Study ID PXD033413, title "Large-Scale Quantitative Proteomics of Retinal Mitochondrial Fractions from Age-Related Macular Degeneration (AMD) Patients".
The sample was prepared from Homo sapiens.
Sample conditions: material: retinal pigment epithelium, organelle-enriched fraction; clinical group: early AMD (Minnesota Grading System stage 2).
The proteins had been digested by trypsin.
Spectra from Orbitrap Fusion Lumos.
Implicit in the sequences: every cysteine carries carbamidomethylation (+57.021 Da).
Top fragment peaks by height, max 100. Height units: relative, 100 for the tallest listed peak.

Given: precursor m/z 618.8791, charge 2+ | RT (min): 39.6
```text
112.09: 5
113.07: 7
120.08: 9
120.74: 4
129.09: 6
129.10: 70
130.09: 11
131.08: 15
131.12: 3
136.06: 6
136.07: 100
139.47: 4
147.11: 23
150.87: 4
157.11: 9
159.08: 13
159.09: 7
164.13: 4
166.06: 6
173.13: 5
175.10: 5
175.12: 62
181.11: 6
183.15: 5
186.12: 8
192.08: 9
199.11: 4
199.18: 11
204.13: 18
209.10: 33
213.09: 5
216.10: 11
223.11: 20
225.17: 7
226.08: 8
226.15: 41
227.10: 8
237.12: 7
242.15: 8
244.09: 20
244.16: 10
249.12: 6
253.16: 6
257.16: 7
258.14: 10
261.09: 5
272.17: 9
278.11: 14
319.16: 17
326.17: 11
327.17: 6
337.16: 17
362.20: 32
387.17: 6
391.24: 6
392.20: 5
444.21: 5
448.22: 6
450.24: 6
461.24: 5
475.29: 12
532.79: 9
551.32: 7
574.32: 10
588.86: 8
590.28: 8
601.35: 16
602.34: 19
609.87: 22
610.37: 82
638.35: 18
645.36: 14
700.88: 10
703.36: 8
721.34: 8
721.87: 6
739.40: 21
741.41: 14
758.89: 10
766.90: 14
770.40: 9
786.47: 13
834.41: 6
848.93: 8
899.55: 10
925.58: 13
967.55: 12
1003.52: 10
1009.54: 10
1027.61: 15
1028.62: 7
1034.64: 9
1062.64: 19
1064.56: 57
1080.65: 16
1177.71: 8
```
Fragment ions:
112.09 → immonium R-NH3
157.11 → y1-H2O
175.12 → y1
253.16 → b2-NH3
609.87 → precursor-H2O^2
610.37 → precursor-NH3^2
925.58 → b9
1034.64 → a10
1062.64 → b10
1080.65 → y10
Assignment: RILISLATGHR (98%)
Share of listed intensity explained: 18%; Bonds covered: 3 of 10; Organism: Homo sapiens; Observed mass: 1235.744 Da
Probable co-eluting peptide: ASYNEPKPEVTYISQK/3 at m/z 618.65, with y1 147.11, b2 159.08, y3 362.20, y4 475.29, y5 638.35, y6 739.40, y9 1064.56